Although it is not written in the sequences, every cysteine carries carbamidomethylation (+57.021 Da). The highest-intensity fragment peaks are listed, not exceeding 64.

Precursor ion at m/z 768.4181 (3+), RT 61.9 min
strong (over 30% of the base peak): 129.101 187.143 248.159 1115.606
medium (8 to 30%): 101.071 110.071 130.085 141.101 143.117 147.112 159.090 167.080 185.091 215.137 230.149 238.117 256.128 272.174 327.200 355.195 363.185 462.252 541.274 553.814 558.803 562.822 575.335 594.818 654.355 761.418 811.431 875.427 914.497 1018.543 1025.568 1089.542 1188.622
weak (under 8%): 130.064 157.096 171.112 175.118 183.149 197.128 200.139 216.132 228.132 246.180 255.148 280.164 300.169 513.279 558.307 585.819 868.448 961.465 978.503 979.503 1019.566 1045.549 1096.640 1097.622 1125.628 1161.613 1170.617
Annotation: y1-H2O+ 129.101 | y1-NH3+ 130.085 | internal LG-CO 143.117 | y1+ 147.112 | internal PS-CO 157.096 | Imm-W 159.090 | internal PS-H2O 167.080 | internal LG 171.112 | internal PS 185.091 | a2+ 187.143 | b2-H2O+ 197.128 | b2+ 215.137 | internal SK 216.132 | internal LGG 228.132 | y2-H2O+ 230.149 | internal PSA-H2O 238.117 | y2+ 248.159 | internal PSA 256.128 | internal WI-CO 272.174 | internal WI 300.169 | b7-H2O++ 355.195 | y3+ 363.185 | y4+ 462.252 | internal PSAVW 541.274 | y10++ 558.307 | y5+ 575.335 | b11-H2O++ 585.819 | b11++ 594.818 | internal PSAVWI 654.355 | y6+ 761.418 | y8-NH3+ 914.497 | b9+ 961.465 | y17-NH3++ 979.503 | y9+ 1018.543 | b10-CH4SO+ 1025.568 | y10+ 1115.606 | b11-H2O+ 1170.617 | b11+ 1188.622
Assignment: TLGGIREM[Oxidation]SKVPSAVWIVDTK 99%
PTMs: oxidation on M8 | Theoretical neutral mass: 2302.2355 Da | Explained intensity: 74% | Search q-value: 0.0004 | Organism: Streptomyces coelicolor | Precursor neutral mass: 2302.232 Da | Residues whose order the peaks leave open: T1-L2, G3-S9, K10-V11, S13-V15

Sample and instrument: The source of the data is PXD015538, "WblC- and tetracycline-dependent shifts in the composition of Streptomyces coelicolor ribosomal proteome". The sample was sourced from Streptomyces coelicolor A3(2). The study tests whether the antibiotic-responsive transcription factor WblC (WhiB7) changes the protein composition of ribosomes during tetracycline stress in Streptomyces coelicolor. 70S ribosome fractions from untreated wild type, tetracycline-treated wild type and tetracycline-treated ΔwblC cells were compared by label-free quantitative proteomics. YEME cultures treated with 0.25 µg/ml tetracycline for 2 h; 70S ribosomes purified by sucrose gradient, urea denatured, reduced, alkylated, trypsin digested, C18 cleaned; nanoLC C18 100 min gradient, Q Exactive HCD, label-free quantification in MaxQuant. Sample details: strain: A3(2); material: 70S ribosome fraction; genotype: wblC deletion mutant; treatment: tetracycline; dose: 0.25 µg/ml; time: 2 h. Proteins were proteolysed with trypsin. Run on Q Exactive, fragmented with HCD.